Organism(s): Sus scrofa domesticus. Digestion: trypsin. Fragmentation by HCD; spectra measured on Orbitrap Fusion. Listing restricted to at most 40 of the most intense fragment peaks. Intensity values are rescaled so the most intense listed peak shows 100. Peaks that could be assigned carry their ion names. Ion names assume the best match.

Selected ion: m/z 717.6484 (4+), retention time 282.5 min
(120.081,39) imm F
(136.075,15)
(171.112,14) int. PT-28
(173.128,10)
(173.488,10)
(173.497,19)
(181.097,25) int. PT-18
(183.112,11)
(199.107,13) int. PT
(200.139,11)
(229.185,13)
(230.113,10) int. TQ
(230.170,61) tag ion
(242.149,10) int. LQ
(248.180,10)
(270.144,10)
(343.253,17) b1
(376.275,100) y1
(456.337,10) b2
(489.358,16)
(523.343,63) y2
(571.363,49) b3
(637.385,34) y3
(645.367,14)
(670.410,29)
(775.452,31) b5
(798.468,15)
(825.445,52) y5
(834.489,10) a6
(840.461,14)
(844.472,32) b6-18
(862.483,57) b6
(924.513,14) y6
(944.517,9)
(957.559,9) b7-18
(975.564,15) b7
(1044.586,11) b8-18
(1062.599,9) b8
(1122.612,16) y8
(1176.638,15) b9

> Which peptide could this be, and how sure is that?
[TMT6plex]-LLDFGSLSNLQVTQPTVGMNFK[TMT6plex], probability 99%

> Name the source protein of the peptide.
Small ribosomal subunit protein eS17 (RPS17, Q6QAP7), residues 108 to 129; it is shared, with other genes numbering 3.

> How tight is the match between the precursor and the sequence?
That is an error of -0.8 ppm, since the calculated m/z is 717.6490.